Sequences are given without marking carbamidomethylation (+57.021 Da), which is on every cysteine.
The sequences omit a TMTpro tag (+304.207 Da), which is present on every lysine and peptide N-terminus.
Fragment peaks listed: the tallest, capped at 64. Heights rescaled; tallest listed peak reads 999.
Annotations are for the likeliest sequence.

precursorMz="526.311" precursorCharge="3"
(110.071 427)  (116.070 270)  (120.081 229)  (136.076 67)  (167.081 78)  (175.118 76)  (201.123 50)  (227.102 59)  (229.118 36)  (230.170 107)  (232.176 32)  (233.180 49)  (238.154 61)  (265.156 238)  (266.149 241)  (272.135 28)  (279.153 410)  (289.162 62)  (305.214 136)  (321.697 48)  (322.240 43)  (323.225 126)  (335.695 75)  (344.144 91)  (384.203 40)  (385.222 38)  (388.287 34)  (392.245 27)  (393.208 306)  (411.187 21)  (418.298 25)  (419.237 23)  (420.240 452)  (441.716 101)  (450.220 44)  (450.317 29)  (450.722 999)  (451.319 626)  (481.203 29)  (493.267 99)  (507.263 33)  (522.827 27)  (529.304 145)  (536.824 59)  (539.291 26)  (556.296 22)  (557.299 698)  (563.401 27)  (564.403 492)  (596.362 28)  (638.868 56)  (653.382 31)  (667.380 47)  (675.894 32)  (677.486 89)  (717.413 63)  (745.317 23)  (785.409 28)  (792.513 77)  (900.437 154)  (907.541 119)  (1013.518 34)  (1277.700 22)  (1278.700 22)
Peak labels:
y1: 451.319
y2: 564.403
y3: 677.486
y4: 792.513
y5: 907.541
b1: 420.240
b2: 557.299
b2++: 279.153
b3++: 335.695
b4: 785.409
b4++: 393.208
b5: 900.437
b5++: 450.722
b6: 1013.518
b6++: 507.263
b2-H2O: 539.291
b4-H2O++: 384.203
b5-H2O++: 441.716
a1: 392.245
a2: 529.304
int. IN[Deamidated]-CO: 201.123
int. IN[Deamidated]: 229.118
int. IN[Deamidated]D: 344.144
int. HIN[Deamidated]D: 481.203
imm(H): 110.071
intact tag: 305.214
Leading candidate: DHIN[Deamidated]DIIK
Confidence: high, 99%
PTMs: deamidation on N4; Chemical formula: C58[13C]14H119N13[15N]4O21; Theoretical neutral mass: 1575.9118 Da; Backbone bonds with an ion: 7 of 7; Organism: Homo sapiens; Residues the ladder does not order: none

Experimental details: This one is from Homo sapiens. Proteins were cut into peptides with trypsin. Instrument and fragmentation method: Orbitrap Exploris 480, HCD.